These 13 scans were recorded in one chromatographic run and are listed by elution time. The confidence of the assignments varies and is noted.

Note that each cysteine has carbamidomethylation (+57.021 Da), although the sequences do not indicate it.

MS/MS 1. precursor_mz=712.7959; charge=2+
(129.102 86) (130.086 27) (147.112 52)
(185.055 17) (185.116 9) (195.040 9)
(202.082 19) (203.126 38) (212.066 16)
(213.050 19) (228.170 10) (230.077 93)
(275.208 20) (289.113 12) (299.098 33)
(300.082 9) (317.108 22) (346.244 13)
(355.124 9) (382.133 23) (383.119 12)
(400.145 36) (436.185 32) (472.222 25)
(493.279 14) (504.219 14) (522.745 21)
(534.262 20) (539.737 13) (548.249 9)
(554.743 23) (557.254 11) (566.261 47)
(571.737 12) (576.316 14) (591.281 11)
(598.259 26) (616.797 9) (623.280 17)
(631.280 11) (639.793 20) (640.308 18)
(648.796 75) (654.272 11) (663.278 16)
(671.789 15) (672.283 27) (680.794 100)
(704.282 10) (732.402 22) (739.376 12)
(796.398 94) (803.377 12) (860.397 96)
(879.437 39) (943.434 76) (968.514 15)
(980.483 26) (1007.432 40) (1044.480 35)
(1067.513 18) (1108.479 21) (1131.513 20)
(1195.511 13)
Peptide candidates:
1. DNSTM(+15.99)GYMM(+31.99)AKK (tentative)
2. DNSTM(+15.99)GYM(+31.99)MAKK (tentative)
Fragment annotation, assuming the first:
680.794 precursor-CH4SO++
860.397 y7
230.077 b2
129.102 y1-H2O
943.434 y8-CH4SO
147.112 y1
566.261 y10-CH4SO++
1007.432 y8
400.145 b4-H2O
1044.480 y9-CH4SO
299.098 b3-H2O
130.086 y1-NH3
598.259 y10++
472.222 y8-CH4SO++
554.743 y9++
317.108 b3
522.745 y9-CH4SO++
1108.479 y9
275.208 y2
1131.513 y10-CH4SO
202.082 a2
213.050 b2-NH3
640.308 y5
212.066 b2-H2O
504.219 y8++
346.244 y3
1195.511 y10
803.377 y6
289.113 a3
704.282 precursor-NH3++
300.082 b3-NH3

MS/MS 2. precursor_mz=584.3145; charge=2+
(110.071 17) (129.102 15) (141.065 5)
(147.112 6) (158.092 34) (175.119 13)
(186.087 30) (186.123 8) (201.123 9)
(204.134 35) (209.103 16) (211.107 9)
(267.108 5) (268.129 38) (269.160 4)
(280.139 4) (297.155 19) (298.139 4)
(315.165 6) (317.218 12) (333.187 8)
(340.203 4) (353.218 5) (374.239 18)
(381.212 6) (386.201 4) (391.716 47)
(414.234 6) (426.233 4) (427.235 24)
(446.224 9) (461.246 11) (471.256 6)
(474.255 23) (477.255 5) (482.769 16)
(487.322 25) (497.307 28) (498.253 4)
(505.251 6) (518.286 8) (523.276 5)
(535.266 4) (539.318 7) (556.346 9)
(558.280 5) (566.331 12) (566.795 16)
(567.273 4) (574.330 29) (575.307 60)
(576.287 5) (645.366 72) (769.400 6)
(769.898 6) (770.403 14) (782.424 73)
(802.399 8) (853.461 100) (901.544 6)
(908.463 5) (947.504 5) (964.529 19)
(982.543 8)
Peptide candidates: not identified

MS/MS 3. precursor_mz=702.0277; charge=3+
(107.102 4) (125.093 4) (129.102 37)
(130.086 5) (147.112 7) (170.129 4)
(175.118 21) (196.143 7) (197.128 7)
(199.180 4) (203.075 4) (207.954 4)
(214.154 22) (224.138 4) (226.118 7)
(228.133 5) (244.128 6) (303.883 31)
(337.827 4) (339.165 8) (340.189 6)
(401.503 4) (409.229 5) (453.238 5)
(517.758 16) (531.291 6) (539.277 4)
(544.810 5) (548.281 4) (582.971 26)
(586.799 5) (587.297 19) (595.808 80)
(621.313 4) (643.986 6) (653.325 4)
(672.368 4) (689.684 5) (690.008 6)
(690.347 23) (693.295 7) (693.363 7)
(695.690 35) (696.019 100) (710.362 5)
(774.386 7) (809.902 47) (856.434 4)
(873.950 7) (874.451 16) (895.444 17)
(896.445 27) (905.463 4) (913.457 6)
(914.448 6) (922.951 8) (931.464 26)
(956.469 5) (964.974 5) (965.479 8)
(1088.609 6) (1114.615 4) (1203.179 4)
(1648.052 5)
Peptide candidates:
1. QLDKAELDERPEGGRPHR isolated at M+1 (firm)
Intensity explained: 68%
Species: Homo sapiens
Fragment annotation:
696.019 precursor-NH3+++
595.808 y10++
809.902 y14++
695.690 precursor-H2O+++
896.445 b16++
931.464 y16++
582.971 y15+++
214.154 a2
175.118 y1
587.297 y10-NH3++
895.444 b8-H2O
874.451 y15++ isotope
965.479 b17++ isotope
922.951 y16-NH3++
339.165 b3-H2O
774.386 y13++
873.950 y15++
531.291 y9++
913.457 b8
244.128 int DK
340.189 y6++
453.238 y8++
409.229 y3
586.799 y10-H2O++
956.469 b17-NH3++
964.974 b17++
621.313 y16+++
905.463 y8
653.325 y11++
539.277 b5-NH3
224.138 b2-H2O

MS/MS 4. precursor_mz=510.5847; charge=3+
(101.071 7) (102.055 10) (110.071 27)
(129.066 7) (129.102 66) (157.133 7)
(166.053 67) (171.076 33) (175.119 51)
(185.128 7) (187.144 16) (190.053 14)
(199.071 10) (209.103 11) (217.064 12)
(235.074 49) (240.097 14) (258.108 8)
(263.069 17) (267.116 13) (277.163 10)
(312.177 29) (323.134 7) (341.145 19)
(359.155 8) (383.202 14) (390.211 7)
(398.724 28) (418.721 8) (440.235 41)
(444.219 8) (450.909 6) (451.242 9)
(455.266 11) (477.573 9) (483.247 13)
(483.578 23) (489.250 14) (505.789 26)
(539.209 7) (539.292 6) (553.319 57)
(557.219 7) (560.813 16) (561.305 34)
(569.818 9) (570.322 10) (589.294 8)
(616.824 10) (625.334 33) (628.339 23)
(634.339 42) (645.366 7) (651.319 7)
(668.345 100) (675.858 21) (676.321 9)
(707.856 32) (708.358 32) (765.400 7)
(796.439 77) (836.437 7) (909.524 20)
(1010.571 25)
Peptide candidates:
1. N(+0.98)M(+15.99)EQTIKDLQHR (firm)
Intensity explained: 68%
Fragment annotation:
668.345 y5
796.439 y6
553.319 y4
175.119 y1
235.074 a2
634.339 y10++
440.235 y3
561.305 y9-NH3++
625.334 y10-H2O++
708.358 y11++ isotope
707.856 y11++
312.177 y2
398.724 y6++
110.071 imm. H
505.789 y8++
1010.571 y8
675.858 y11-CH4SO++
909.524 y7
341.145 int EQT-H2O
263.069 b2
560.813 y9-H2O++
240.097 int EQ-H2O
489.250 precursor-CH4SO+++
455.266 y7++
277.163 y4++
570.322 y9++ isotope
199.071 b2-CH4SO
102.055 imm. E
569.818 y9++
359.155 int EQT
258.108 int EQ
557.219 b5-CH4SO
390.211 y6-NH3++
651.319 y5-NH3
101.071 imm. Q

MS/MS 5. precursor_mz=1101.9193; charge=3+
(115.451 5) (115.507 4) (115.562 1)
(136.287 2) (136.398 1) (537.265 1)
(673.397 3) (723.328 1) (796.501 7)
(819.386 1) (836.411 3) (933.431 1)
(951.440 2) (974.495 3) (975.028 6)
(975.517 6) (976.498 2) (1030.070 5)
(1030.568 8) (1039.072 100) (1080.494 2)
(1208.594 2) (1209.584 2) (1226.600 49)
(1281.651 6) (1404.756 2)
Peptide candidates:
1. APRAPRLMLCALALMVAAGGCVVSAFNLDTR isolated at M+2 (tentative)
Fragment annotation:
1281.651 y11
836.411 y7
976.498 y19++
1404.756 b13-NH3
819.386 y7-NH3

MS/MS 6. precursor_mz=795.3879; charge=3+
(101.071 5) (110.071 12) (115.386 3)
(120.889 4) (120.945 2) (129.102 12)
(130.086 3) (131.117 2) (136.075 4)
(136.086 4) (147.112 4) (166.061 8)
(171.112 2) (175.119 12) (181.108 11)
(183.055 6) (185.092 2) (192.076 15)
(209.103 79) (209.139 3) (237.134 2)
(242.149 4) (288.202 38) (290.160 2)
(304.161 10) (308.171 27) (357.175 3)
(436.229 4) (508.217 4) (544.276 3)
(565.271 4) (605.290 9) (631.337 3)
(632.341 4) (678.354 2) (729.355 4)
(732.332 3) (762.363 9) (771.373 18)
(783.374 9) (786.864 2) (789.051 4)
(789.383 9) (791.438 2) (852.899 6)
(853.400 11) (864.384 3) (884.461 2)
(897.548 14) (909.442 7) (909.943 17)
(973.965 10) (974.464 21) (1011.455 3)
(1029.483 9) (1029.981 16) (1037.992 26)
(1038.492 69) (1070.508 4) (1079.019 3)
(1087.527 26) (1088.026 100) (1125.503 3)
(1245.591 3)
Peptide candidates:
1. AHVQELLQCSEREGALQEER isolated at M+2 (firm)
Intensity explained: 70%
Species: Homo sapiens
Fragment annotation:
1088.026 y18++ isotope
209.103 b2
1038.492 y17++ isotope
308.171 b3
1087.527 y18++
1037.992 y17++
974.464 y16++ isotope
909.943 y15++ isotope
1029.981 y17-NH3++ isotope
110.071 imm. H
175.119 y1
853.400 y14++ isotope
181.108 a2
304.161 y2
973.965 y16++
1029.483 y17-NH3++
909.442 y15++
852.899 y14++
101.071 imm. Q
436.229 b4
565.271 b5
242.149 int GAL
357.175 int VQE
732.332 y12++
1079.019 y18-NH3++
544.276 y9++
290.160 b3-H2O
678.354 b6
791.438 b7

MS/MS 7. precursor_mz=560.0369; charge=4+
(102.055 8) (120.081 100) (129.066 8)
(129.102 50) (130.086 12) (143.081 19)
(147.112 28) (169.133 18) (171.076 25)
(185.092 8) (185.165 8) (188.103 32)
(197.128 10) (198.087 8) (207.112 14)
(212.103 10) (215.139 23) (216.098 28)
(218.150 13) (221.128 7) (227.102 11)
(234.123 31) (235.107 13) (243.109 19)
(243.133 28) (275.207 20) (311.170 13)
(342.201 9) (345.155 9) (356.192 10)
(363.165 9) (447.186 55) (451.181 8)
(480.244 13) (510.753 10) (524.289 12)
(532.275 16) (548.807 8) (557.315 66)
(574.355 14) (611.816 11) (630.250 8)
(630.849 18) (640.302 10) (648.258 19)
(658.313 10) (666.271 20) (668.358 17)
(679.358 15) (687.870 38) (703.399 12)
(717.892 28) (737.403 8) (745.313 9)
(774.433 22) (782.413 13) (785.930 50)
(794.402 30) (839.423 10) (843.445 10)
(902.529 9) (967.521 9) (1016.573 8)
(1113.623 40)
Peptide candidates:
1. NTFSTDPVNFPNKAEGLEKK isolated at M+1 (firm)
Intensity explained: 67%
Species: Homo sapiens
Fragment annotation:
120.081 imm. F
557.315 y10++
785.930 y14++
129.102 y1-H2O
1113.623 y10
687.870 y12++
188.103 a2
147.112 y1
216.098 b2
243.133 int LE
215.139 int LE-CO
774.433 y7
666.271 b6
275.207 y2
648.258 b6-H2O
169.133 int PV-CO
630.849 y11++
679.358 y12-NH3++
574.355 y5
207.112 int FS-CO
311.170 int PVN
235.107 int FS
524.289 y14+++
130.086 y1-NH3
703.399 y6
212.103 int PN
843.445 y15++
197.128 int PV
345.155 b3-H2O
902.529 y8
363.165 b3
745.313 b7-H2O
102.055 imm. E
451.181 int FSTD
548.807 y10-NH3++
737.403 y13++
1016.573 y9
198.087 b2-H2O

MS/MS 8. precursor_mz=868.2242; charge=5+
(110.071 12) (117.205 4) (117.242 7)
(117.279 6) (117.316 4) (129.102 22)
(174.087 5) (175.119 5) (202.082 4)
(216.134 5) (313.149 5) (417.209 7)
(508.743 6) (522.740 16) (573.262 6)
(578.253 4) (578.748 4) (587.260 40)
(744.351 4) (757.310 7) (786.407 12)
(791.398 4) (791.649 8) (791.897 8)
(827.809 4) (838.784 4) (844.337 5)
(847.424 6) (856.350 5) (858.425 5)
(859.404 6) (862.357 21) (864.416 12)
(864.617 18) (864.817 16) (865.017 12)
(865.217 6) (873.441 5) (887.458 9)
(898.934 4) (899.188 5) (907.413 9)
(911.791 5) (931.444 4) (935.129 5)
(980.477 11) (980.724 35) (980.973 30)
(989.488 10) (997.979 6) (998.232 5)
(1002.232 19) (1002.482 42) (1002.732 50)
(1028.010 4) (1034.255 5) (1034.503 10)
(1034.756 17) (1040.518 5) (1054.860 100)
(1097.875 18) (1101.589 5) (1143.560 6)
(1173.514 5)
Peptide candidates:
1. NSKSPTEYHEPVYANPFYRPTTPQRETVTPGPNFQER isolated at M+2 (good)
Intensity explained: 45%
Species: Homo sapiens
Fragment annotation:
1054.860 y27+++
587.260 b10++
864.617 precursor-NH3^5 isotope
1097.875 y28+++
864.817 precursor-NH3^5 2nd isotope
522.740 b9++
110.071 imm. H
865.017 precursor-NH3^5 3rd isotope
864.416 precursor-NH3^5
989.488 y25+++
907.413 b8
417.209 b4
757.310 int PTEYHE
573.262 b15+++
1143.560 y29+++
873.441 y22+++
935.129 y24+++
175.119 y1
174.087 a2
313.149 b3-NH3
1173.514 b10
1028.010 y18++
578.748 b10-NH3++
744.351 b7
202.082 b2
578.253 b10-H2O++

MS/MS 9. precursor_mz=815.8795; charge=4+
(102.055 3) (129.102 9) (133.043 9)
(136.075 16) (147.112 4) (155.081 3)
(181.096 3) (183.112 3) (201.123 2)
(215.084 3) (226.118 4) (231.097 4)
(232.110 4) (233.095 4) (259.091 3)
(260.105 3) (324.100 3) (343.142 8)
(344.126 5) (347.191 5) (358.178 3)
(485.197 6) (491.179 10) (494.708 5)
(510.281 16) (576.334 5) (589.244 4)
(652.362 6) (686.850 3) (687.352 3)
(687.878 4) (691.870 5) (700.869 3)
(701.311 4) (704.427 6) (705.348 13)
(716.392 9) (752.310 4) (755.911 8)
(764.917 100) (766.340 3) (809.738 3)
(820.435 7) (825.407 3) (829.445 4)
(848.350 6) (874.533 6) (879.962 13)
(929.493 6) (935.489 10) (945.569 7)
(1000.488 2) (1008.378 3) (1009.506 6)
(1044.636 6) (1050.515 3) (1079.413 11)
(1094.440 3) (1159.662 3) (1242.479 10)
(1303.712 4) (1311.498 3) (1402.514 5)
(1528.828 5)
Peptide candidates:
1. MTEEPLM(+15.99)CAYCVTEPGAGSDVAGIKTKAEK isolated at M+1 (firm)
Intensity explained: 83%
Species: Homo sapiens
Fragment annotation:
764.917 y16++
510.281 y16+++
136.075 imm. Y
879.962 y18++
1079.413 b9
1242.479 b10
491.179 b4
133.043 imm. C(cam)
129.102 y1-H2O
716.392 y15++
755.911 y16-H2O++
820.435 y17-H2O++
945.569 y9
652.362 y13++
874.533 y8
485.197 int PGAGSD
1009.506 y20++
848.350 b7
929.493 y19++
1044.636 y10
704.427 y6
1528.828 y16
347.191 y3
1402.514 b11
576.334 y5
344.126 b3-H2O
829.445 y17++
233.095 b2
752.310 int PLM(+15.99)CAY
147.112 y1
701.311 b6
232.110 int CV-CO
589.244 int PLM(+15.99)CA
231.097 int TE
687.878 y14++
226.118 int PGA
1303.712 y13
260.105 int CV
155.081 int PG
324.100 int YC
215.084 b2-H2O
183.112 int VT-H2O
1159.662 y11
1008.378 b8
358.178 int PLM(+15.99)
102.055 imm. E
259.091 int EE
201.123 int VT

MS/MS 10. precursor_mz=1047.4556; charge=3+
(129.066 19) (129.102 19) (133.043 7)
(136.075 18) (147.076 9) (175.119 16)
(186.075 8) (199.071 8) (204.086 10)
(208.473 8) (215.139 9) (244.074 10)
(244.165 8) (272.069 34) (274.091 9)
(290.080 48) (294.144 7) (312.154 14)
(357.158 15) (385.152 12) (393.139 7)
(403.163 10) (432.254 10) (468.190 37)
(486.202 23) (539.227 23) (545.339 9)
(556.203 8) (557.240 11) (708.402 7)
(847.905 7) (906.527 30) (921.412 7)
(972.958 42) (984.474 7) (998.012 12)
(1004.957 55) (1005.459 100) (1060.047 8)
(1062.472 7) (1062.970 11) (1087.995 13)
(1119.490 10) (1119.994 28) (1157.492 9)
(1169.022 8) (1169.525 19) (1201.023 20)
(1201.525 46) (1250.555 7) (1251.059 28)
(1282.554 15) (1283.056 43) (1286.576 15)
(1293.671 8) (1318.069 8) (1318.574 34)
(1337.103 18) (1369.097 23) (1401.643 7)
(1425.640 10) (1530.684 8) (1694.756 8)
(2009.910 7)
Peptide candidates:
1. ECLTAYYNDPAFYEECKM(+15.99)EYLKER isolated at M+2 (good)
2. ECLTAYYN(+0.98)DPAFYEECKM(+15.99)EYLKER isolated at M+1 (speculative)
Intensity explained: 65%
Species: Homo sapiens
Fragment annotation, assuming the first:
1005.459 y15++ isotope
1004.957 y15++
290.080 b2
1201.525 y18++ isotope
1283.056 y19++ isotope
972.958 y15-CH4SO++
272.069 b2-H2O
1318.574 y20++ isotope
1119.994 y17++ isotope
1251.059 y19-CH4SO++ isotope
486.202 b4-H2O
1201.023 y18++
1169.525 y18-CH4SO++ isotope
136.075 imm. Y
175.119 y1
1282.554 y19++
385.152 b3-H2O
557.240 b5-H2O
1062.970 y16++ isotope
432.254 y3
403.163 b3
1119.490 y17++
545.339 y4
1169.022 y18-CH4SO++
1530.684 y11
1318.069 y20++
556.203 int YYND
708.402 y5
1401.643 y10
1062.472 y16++
984.474 y7
1250.555 y19-CH4SO++
133.043 imm. C(cam)
393.139 int YND

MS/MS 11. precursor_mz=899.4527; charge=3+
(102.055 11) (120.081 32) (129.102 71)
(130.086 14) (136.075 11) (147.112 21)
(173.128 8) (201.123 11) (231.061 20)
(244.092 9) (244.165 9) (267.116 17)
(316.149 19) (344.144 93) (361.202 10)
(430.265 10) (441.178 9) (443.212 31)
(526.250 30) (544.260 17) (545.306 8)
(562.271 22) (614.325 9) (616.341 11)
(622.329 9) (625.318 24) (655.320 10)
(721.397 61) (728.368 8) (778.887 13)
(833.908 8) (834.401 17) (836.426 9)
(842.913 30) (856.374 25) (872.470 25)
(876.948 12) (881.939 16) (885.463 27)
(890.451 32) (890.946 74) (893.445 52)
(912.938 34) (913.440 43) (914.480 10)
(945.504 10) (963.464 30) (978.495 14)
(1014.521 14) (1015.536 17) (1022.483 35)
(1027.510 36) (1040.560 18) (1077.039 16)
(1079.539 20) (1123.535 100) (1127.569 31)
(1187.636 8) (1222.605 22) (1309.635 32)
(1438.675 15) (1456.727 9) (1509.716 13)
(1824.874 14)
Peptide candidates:
1. DDLVTVKTPAFAESVTEGDVRW(+3.99)EK (good)
Intensity explained: 72%
Species: Homo sapiens
Fragment annotation:
1123.535 y9
344.144 b3
129.102 y1-H2O
721.397 y5
893.445 y7
913.440 y16++ isotope
1027.510 y18++
1022.483 y8
912.938 y16++
120.081 imm. F
1309.635 y11
1127.569 y20++
443.212 b4
526.250 b5-H2O
963.464 y17++
872.470 b8
625.318 b6-H2O
562.271 y9++
1222.605 y10
147.112 y1
231.061 b2
316.149 a3
1040.560 b10
544.260 b5
1077.039 y19++
1438.675 y12
130.086 y1-NH3
1824.874 y16
1509.716 y13
778.887 b15-NH3++
201.123 int VT
102.055 imm. E
430.265 int TVKT
655.320 y11++
361.202 y5++
1456.727 b14-H2O
836.426 y6
622.329 y4
173.128 int VT-CO
1187.636 b11

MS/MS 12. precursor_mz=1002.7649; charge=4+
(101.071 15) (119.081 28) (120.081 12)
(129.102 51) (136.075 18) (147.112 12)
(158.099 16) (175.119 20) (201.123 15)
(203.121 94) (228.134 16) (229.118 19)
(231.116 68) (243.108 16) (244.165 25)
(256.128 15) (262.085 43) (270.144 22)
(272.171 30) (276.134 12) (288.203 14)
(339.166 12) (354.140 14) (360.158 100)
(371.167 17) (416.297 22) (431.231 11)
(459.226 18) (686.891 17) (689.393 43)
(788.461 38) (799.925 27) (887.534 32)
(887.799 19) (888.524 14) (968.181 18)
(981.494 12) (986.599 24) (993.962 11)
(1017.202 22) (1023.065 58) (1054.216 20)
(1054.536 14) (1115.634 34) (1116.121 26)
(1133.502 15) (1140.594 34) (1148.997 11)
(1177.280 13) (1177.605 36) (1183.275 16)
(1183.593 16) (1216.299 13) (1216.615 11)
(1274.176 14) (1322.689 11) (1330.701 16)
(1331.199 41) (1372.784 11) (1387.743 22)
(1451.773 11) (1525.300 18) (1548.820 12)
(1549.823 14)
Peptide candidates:
1. MVEVQNQQFQINSN(+0.98)DGKPLFTVDEKEVVVGTDKLR isolated at M+2 (tentative)
2. MVEVQNQQFQIN(+0.98)SNDGKPLFTVDEKEVVVGTDKLR isolated at M+2 (speculative)
3. MVEVQNQQFQINSNDGKPLFTVDEKEVVVGTDKLR isolated at M+3 (speculative)
Species: Homo sapiens
Fragment annotation, assuming the first:
360.158 b3
203.121 a2
231.116 b2
1023.065 y18++
689.393 y6
1331.199 y24++
788.461 y7
1115.634 y10
1140.594 y30+++
887.534 y8
986.599 y9
1017.202 y27+++
1387.743 y25++
416.297 y3
175.119 y1
887.799 y24+++
229.118 int VE
968.181 y26+++
459.226 b4
1525.300 y27++
686.891 y12++
371.167 int QNQ
1183.275 y31+++
243.108 int QN
228.134 int VQ
201.123 int TV
101.071 imm. Q
1274.176 y23++
288.203 y2
1216.299 y32+++
120.081 imm. F
276.134 int QF
1322.689 y24-NH3++
1451.773 y26++
1372.784 y12
431.231 a4

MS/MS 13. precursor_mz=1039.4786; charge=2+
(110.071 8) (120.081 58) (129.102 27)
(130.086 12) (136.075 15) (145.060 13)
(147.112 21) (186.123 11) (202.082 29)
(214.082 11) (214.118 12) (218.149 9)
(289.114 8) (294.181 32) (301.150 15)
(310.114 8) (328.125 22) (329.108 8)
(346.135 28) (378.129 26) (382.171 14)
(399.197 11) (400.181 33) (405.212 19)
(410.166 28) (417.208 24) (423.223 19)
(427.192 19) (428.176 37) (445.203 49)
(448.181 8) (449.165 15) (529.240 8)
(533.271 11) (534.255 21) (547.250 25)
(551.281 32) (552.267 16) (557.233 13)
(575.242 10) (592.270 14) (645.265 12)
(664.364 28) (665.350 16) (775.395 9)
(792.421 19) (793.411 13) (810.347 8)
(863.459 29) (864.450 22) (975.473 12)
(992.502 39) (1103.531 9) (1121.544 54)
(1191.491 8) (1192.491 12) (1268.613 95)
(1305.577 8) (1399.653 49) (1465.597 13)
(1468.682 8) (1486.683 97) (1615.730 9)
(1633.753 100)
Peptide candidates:
1. GSSNVFSMFEQ(+0.98)AQIQEFK (tentative)
2. GSSNVFSMFEQAQ(+0.98)IQEFK (tentative)
Species: Homo sapiens
Fragment annotation, assuming the first:
1633.753 y13
1486.683 y12
1268.613 y10
120.081 imm. F
1121.544 y9
1399.653 y11
445.203 b5
992.502 y8
428.176 b5-NH3
551.281 y4
294.181 y2
863.459 y7
202.082 int SN
664.364 y5
346.135 b4
129.102 y1-H2O
417.208 a5
328.125 b4-H2O
147.112 y1
534.255 y4-NH3
423.223 y3
792.421 y6
427.192 b5-H2O
405.212 y3-H2O
552.267 y9-H2O++
301.150 int SNV
592.270 b6
145.060 b2
214.118 int NV
130.086 y1-NH3
975.473 y8-NH3
533.271 y4-H2O
186.123 int NV-CO
214.082 b3-H2O
575.242 b6-NH3
1103.531 y9-H2O
775.395 y6-NH3
1615.730 y13-H2O
329.108 b4-NH3
810.347 b8
1468.682 y12-H2O
289.114 int SSN

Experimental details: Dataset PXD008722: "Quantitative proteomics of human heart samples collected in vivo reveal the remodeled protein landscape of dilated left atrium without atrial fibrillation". In terms of species, the sample is from Homo sapiens. Sample conditions: material: right atrium biopsy; clinical group: mitral valve regurgitation; fraction: 12. Protein cleavage by trypsin. Peptides were fragmented with HCD and the spectra were recorded on Q Exactive.